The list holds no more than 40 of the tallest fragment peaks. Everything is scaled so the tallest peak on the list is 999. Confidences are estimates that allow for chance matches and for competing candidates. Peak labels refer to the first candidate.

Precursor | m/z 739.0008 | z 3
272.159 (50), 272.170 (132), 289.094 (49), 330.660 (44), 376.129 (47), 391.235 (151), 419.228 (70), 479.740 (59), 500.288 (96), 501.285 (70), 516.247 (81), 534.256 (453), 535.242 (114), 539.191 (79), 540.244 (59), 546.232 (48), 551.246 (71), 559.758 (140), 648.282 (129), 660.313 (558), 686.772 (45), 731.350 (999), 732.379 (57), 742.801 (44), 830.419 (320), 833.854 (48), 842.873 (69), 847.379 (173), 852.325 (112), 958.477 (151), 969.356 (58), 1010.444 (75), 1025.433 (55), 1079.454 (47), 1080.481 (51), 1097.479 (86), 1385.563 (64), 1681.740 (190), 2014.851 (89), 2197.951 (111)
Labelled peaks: 272.170 (y2); 660.313 (y5); 330.660 (y5²⁺); 731.350 (y6); 830.419 (y7); 958.477 (y8); 479.740 (y8²⁺); 559.758 (y9²⁺); 1681.740 (y14); 2014.851 (y17); 272.159 (b3); 419.228 (b4); 534.256 (b5); 847.379 (b8); 1010.444 (b9); 1097.479 (b10); 1385.563 (b12); 551.246 (y9-NH3²⁺); 516.247 (b5-H2O); 391.235 (a4); 289.094 (int C(+57.02)Q); 376.129 (int SC(+57.02)Q); 539.191 (int YSC(+57.02)Q)
Possible peptides: {"ISAFDPTDYSC(+57.02)QVAC(+57.02)EVPR": "99%"}
Formula: C94H143N25O33S2
Monoisotopic mass: 2213.9722 Da
Cleavages seen: 12 of 18
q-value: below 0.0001
From protein: 3-oxoacyl-[acyl-carrier-protein] synthase 2 (CCNA_01750, A0A0H3CA77)
Position in protein: 36-54
Protein's organism: Caulobacter vibrioides
Order not fixed by the main ion series: I1-S2, P6-D8, C15-V17, P18-R19

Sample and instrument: Origin (species): Caulobacter vibrioides NA1000. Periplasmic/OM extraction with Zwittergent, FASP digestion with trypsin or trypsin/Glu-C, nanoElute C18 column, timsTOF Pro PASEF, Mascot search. Proteolysis was carried out with trypsin. MS used: timsTOF Pro.